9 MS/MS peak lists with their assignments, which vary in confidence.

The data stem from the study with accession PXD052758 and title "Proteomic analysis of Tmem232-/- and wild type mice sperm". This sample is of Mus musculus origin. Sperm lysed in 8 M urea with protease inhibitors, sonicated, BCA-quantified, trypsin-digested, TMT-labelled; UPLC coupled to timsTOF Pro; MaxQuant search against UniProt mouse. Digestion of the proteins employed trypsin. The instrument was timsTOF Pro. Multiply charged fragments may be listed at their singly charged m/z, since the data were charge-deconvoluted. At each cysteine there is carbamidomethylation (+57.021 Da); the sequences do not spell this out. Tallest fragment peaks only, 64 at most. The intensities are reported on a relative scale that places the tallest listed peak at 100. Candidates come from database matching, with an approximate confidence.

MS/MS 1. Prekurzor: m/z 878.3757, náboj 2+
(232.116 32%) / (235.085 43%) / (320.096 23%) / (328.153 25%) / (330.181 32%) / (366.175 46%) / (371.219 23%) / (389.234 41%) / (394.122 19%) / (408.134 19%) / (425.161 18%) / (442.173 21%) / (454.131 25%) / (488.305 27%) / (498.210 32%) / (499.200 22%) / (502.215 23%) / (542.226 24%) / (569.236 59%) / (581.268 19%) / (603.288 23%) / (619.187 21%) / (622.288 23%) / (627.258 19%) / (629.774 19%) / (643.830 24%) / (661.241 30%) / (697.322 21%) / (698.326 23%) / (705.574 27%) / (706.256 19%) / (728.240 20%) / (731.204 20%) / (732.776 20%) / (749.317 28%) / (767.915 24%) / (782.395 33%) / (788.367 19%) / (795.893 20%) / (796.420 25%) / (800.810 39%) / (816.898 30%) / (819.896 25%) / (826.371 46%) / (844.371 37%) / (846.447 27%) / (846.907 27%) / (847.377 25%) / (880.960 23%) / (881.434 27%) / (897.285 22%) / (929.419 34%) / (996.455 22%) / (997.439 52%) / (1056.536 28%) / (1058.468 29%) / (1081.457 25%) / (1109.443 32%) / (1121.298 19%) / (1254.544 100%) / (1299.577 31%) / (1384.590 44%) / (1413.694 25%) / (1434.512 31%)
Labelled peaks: y10 (1254.544); y3 (389.234); y7 (881.434); y4 (488.305); b5 (502.215); y8 (996.455)
Interpretation: SGVEEEEDDDYVELK
Assignment confidence: probable
Lower-ranked matches: none close

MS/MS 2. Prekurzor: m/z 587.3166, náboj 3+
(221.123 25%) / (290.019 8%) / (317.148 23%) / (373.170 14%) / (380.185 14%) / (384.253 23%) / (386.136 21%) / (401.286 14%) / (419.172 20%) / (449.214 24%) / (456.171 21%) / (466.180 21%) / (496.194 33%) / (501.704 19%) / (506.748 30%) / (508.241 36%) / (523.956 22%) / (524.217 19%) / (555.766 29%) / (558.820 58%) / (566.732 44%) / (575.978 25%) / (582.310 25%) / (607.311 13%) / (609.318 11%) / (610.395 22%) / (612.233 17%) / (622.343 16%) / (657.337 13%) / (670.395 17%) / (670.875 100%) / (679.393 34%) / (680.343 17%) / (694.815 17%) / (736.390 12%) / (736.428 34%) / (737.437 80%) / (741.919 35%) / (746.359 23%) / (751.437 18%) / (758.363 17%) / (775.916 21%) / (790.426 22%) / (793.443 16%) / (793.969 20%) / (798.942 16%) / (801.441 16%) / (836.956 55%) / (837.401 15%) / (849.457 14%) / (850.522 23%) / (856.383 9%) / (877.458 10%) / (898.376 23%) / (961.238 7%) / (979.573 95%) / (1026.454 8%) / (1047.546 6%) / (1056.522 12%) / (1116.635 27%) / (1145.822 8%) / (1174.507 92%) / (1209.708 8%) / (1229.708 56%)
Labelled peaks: y11-NH3^2 (670.875); y8 (979.573); y6 (737.437); y9^2 (558.820); y10 (1229.708); y14^2 (836.956); y11^2 (679.393); y9 (1116.635); y7 (850.522); b12^2 (680.343); y11-H2O^2 (670.395); y13^2 (793.443); y3 (401.286)
Interpretation: SSDLQLHELQAHLLR
Assignment confidence: secure
Lower-ranked matches: none close

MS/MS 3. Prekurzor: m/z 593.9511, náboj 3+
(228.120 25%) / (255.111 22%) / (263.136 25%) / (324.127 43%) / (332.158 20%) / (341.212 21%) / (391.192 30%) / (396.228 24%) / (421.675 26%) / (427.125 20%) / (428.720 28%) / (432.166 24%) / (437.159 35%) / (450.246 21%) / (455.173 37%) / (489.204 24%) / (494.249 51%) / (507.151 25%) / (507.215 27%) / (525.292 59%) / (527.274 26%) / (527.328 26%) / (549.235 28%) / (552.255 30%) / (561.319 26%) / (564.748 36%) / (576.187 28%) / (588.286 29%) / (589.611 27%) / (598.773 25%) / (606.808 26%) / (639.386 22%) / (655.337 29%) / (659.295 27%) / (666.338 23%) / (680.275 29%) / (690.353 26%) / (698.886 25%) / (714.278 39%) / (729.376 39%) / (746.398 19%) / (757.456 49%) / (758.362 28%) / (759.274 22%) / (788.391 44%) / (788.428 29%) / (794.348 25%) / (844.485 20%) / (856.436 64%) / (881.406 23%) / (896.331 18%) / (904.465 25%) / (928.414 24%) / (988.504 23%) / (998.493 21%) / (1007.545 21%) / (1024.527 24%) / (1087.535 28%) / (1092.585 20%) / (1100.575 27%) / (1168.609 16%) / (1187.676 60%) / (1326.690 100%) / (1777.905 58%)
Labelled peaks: y7 (856.436); y4 (525.292); y8^2 (494.249); y13-H2O^2 (788.391); b3 (324.127); b4 (455.173); b4-H2O (437.159); precursor-NH3^3 (588.286); b6 (680.275); y7^2 (428.720); y9 (1100.575)
Interpretation: EGHMPQLMSMIHVNR
Assignment confidence: probable
Lower-ranked matches: none close

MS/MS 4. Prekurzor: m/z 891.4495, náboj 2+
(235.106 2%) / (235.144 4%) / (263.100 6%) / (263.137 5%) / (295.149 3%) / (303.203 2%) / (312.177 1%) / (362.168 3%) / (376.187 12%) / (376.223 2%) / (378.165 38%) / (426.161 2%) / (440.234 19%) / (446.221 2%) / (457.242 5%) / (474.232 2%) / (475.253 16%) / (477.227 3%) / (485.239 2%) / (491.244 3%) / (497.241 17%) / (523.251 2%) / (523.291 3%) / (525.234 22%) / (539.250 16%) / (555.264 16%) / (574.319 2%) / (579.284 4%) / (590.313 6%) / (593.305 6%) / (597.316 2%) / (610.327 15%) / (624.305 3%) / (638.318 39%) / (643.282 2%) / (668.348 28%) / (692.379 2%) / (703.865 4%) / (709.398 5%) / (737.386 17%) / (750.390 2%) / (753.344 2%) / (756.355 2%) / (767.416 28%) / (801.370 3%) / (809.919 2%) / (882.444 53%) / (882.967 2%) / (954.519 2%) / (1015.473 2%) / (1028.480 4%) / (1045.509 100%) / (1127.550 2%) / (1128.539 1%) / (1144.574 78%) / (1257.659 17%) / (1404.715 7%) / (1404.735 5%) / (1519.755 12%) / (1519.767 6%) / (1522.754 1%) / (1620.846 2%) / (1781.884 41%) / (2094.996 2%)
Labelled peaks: y10 (1045.509); y11 (1144.574); precursor-H2O^2 (882.444); precursor (1781.884); b6 (638.318); b5 (525.234); y12 (1257.659); b7 (737.386); y10-NH3 (1028.480); b4 (426.161); y11-NH3 (1127.550)
Interpretation: (pyro)-QQGEVIVGAQCGNAVLR
Assignment confidence: probable
Lower-ranked matches: none close

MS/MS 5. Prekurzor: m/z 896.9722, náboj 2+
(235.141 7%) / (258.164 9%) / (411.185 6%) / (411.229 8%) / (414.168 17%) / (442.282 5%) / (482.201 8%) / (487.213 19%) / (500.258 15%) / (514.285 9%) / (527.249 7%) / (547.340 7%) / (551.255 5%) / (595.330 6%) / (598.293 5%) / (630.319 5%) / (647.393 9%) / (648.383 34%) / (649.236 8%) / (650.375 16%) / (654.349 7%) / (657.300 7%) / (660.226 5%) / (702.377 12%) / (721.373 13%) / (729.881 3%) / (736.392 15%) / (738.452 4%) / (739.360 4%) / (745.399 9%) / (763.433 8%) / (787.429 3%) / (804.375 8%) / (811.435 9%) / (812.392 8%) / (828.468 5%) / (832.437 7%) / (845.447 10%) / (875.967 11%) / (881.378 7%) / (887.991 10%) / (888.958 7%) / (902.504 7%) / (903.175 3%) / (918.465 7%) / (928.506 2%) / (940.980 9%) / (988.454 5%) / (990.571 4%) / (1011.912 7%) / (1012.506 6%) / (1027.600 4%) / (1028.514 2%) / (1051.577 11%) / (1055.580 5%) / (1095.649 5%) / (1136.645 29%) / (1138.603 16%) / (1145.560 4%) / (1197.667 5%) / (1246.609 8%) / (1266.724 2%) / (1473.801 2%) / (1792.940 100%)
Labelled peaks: precursor (1792.940); y5 (648.383); y9 (1136.645); y6-H2O (745.399); b11 (1246.609); b7 (804.375); b6 (657.300); y4 (547.340); b10 (1145.560); y12 (1473.801)
Interpretation: GYVAHEFILDTRPFK
Assignment confidence: probable
Lower-ranked matches: none close

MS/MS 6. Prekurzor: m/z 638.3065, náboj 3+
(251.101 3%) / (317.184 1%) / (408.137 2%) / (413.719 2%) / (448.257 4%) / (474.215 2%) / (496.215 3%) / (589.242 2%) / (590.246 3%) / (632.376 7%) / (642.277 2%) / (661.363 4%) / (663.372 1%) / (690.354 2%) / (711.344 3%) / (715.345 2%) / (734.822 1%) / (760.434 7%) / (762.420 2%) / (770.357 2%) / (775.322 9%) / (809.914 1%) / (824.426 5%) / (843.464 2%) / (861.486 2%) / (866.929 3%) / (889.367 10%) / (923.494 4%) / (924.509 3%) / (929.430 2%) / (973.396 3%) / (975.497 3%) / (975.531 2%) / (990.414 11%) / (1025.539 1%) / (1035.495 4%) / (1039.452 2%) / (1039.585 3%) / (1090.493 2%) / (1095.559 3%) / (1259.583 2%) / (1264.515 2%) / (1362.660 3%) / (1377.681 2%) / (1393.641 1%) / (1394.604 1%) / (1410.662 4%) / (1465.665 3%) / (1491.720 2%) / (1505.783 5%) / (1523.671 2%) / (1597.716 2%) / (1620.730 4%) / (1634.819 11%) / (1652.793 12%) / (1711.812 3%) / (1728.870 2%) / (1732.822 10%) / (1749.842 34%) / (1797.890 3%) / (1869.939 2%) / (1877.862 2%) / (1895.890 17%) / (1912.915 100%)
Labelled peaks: precursor (1912.915); y14 (1634.819); y6 (632.376); y13 (1505.783); y4 (448.257); y9 (1035.495); y15 (1797.890); a2 (251.101); b12 (1465.665); y12 (1377.681); b3 (408.137); b10-NH3 (1264.515); b11 (1394.604)
Interpretation: DYEKDKVCNELAMLGK
Assignment confidence: probable
Lower-ranked matches: none close

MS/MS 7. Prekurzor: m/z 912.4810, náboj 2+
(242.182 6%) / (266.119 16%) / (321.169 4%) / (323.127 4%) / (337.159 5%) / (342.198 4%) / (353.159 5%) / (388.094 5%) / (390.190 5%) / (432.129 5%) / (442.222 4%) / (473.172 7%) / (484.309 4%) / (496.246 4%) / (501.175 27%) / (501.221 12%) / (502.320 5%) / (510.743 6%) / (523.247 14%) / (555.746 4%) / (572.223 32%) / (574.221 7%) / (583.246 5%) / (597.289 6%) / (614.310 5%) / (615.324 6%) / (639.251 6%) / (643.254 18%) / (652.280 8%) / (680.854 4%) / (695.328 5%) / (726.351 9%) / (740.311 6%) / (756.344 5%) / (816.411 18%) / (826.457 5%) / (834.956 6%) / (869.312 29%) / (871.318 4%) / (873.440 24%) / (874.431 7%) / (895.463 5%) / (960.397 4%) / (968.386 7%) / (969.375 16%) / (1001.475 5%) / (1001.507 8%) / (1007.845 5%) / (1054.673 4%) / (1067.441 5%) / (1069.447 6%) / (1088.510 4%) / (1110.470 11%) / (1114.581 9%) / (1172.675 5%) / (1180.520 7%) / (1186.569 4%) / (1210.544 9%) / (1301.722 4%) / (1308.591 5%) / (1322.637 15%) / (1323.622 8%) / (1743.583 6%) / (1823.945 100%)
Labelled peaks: precursor (1823.945); b11 (1322.637); b4 (523.247); b9 (1110.470); b12^2 (726.351); b5 (652.280); y14-H2O^2 (834.956); b3 (337.159); y4 (502.320); y10 (1172.675); b9^2 (555.746); y4-H2O (484.309); y11 (1301.722)
Interpretation: HQAWESELEVLEILK
Assignment confidence: probable
Lower-ranked matches: none close

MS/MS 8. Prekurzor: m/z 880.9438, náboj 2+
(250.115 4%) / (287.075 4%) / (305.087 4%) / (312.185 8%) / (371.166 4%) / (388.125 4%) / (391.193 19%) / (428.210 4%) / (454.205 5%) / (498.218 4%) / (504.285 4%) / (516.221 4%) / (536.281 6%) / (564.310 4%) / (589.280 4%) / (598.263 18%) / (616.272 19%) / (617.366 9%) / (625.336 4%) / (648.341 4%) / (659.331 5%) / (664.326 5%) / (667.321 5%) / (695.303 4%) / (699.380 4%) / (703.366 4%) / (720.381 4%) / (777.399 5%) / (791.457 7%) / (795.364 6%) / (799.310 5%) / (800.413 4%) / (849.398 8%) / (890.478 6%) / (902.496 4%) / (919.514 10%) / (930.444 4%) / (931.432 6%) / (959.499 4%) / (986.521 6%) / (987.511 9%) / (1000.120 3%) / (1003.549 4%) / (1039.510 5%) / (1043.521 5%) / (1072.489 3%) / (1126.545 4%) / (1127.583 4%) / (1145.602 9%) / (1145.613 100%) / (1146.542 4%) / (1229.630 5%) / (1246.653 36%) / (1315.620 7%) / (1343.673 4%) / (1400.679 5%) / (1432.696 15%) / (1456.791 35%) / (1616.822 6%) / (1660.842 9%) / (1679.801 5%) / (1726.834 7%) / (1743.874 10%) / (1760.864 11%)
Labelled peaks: y9 (1145.613); y10 (1246.653); y12 (1456.791); b6 (616.272); b6-H2O (598.263); precursor (1760.864); y7 (919.514); y6 (791.457); y13 (1616.822); y10-NH3 (1229.630); y13-NH3^2 (800.413); b3-H2O (287.075); y9-H2O^2 (564.310); y9-H2O (1127.583); b3 (305.087); y12-NH3^2 (720.381); y7-NH3 (902.496)
Interpretation: GSCPLTPEQGFWLLR
Assignment confidence: probable
Lower-ranked matches: none close

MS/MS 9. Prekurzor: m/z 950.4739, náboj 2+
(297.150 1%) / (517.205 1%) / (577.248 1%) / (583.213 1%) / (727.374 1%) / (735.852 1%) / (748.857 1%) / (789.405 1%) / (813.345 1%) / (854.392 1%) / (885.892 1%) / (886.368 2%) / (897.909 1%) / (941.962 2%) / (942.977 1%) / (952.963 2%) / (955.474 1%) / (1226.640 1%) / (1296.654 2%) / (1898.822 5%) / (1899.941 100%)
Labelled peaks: precursor (1899.941); b12 (1296.654); precursor-NH3^2 (941.962); b6 (727.374); b14^2 (748.857)
Interpretation: RQALEEANAELAEAQEK
Assignment confidence: uncertain
Lower-ranked matches: none close